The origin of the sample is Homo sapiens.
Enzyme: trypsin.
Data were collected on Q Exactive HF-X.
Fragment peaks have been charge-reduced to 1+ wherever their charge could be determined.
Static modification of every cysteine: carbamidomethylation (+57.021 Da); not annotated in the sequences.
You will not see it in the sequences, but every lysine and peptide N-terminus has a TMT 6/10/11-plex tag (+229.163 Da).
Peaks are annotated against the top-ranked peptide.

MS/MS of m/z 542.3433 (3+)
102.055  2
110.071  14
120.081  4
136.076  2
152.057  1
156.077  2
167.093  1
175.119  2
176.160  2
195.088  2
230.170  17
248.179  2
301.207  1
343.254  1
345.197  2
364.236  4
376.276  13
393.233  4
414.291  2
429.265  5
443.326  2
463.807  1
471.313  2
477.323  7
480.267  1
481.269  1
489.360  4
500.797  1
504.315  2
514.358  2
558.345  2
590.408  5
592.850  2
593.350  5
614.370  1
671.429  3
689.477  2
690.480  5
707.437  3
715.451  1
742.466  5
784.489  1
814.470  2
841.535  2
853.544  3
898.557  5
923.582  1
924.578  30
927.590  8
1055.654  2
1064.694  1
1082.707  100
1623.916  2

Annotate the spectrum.
376.276: y1 +K, 477.323: y2 +T, 590.408: y3 +L, 364.236: y4++ +H, 784.489: y5 +G, 301.207: b1 +A, 414.291: b2 +I, 471.313: b3 +G, 558.345: b4 +S, 671.429: b5 +L, 742.466: b6 +A, 841.535: b7 +V, 898.557: b8 +G, 110.071: imm(H), 230.170: intact tag

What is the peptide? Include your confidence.
AIGSLAVGHLTK - 99%